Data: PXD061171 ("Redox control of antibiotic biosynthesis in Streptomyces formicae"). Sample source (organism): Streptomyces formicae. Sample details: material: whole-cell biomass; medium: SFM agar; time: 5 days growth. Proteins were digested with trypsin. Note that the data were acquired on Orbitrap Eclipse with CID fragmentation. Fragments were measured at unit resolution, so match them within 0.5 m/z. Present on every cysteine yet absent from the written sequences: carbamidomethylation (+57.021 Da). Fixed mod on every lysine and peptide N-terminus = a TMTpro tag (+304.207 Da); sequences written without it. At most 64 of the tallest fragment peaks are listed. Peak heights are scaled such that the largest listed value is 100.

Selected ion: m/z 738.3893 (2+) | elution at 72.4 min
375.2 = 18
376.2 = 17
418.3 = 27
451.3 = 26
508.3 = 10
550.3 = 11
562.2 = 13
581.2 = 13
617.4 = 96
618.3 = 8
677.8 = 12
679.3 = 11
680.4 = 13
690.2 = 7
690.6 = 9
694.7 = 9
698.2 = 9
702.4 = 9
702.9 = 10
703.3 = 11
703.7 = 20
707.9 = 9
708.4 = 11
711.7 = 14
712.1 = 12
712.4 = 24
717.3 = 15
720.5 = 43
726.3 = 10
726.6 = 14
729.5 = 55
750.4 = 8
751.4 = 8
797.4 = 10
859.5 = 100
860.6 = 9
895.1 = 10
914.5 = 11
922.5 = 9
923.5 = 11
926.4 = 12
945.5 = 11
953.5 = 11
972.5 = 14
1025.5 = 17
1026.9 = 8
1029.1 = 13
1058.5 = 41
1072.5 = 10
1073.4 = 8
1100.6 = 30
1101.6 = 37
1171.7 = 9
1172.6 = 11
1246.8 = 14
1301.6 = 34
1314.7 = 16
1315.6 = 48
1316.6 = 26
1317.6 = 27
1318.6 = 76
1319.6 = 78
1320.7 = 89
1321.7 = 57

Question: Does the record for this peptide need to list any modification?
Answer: No, there is none to report.

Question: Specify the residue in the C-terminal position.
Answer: Arginine, written R.

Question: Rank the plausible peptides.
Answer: LYYDLEAER (confident, 99%)

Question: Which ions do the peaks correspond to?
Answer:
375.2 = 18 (y3)
376.2 = 17 (unknown)
418.3 = 27 (b1)
451.3 = 26 (unknown)
508.3 = 10 (unknown)
550.3 = 11 (unknown)
562.2 = 13 (unknown)
581.2 = 13 (b2)
617.4 = 96 (y5)
618.3 = 8 (y5 13C)
677.8 = 12 (unknown)
679.3 = 11 (unknown)
680.4 = 13 (unknown)
690.2 = 7 (unknown)
690.6 = 9 (unknown)
694.7 = 9 (unknown)
698.2 = 9 (unknown)
702.4 = 9 (unknown)
702.9 = 10 (unknown)
703.3 = 11 (unknown)
703.7 = 20 (unknown)
707.9 = 9 (unknown)
708.4 = 11 (unknown)
711.7 = 14 (unknown)
712.1 = 12 (unknown)
712.4 = 24 (unknown)
717.3 = 15 (unknown)
720.5 = 43 (unknown)
726.3 = 10 (unknown)
726.6 = 14 (unknown)
729.5 = 55 (precursor-H2O++)
750.4 = 8 (unknown)
751.4 = 8 (unknown)
797.4 = 10 (unknown)
859.5 = 100 (b4)
860.6 = 9 (b4 13C)
895.1 = 10 (unknown)
914.5 = 11 (unknown)
922.5 = 9 (unknown)
923.5 = 11 (unknown)
926.4 = 12 (unknown)
945.5 = 11 (unknown)
953.5 = 11 (unknown)
972.5 = 14 (b5)
1025.5 = 17 (unknown)
1026.9 = 8 (unknown)
1029.1 = 13 (unknown)
1058.5 = 41 (y8)
1072.5 = 10 (unknown)
1073.4 = 8 (unknown)
1100.6 = 30 (unknown)
1101.6 = 37 (b6)
1171.7 = 9 (unknown)
1172.6 = 11 (b7)
1246.8 = 14 (unknown)
1301.6 = 34 (b8)
1314.7 = 16 (unknown)
1315.6 = 48 (unknown)
1316.6 = 26 (unknown)
1317.6 = 27 (unknown)
1318.6 = 76 (unknown)
1319.6 = 78 (unknown)
1320.7 = 89 (unknown)
1321.7 = 57 (unknown)

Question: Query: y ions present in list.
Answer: y3, y5 and y8.